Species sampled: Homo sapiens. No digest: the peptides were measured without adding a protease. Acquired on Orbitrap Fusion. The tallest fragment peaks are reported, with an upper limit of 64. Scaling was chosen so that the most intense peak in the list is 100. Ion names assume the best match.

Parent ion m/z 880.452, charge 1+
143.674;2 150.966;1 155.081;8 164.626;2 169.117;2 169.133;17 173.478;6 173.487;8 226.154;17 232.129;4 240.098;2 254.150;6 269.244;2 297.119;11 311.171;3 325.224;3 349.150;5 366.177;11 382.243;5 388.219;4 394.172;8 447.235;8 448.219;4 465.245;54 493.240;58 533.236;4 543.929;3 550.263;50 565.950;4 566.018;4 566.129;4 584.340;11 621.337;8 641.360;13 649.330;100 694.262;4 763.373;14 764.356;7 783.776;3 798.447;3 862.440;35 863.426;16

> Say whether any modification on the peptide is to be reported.
Yes. Modification list: cyclisation to pyroglutamate on the N-terminus.

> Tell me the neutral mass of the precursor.
With 1.00728 as the proton mass, (m/z − 1.00728) × 1 = 879.445 Da.

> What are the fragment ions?
232.129: y2+, 388.219: y4+, 584.340: y6+, 641.360: y7+, 240.098: b2+, 297.119: b3+, 394.172: b4+, 493.240: b5+, 550.263: b6+, 649.330: b7+, 763.373: b8+, 533.236: b6-NH3+, 366.177: a4+, 465.245: a5+, 621.337: a7+, 862.440: prec-H2O+, 863.426: prec-NH3+, 155.081: internal GP, 254.150: internal GPV, 311.171: internal GPVG

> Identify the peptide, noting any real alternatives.
* [Gln->pyro-Glu]-QQGPVGVNV - secure, 99%

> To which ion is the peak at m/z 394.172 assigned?
m/z 394.172 is due to b4+, that is, the first 4 residues (QQGP), charge 1+.

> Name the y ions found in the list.
y2, y4, y6 and y7.

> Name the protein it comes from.
Filamin-A (FLNA, P21333), residues 941 to 949.

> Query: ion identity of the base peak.
The peak at m/z 649.330 is b7+: the first 7 residues (QQGPVGV), charge 1+.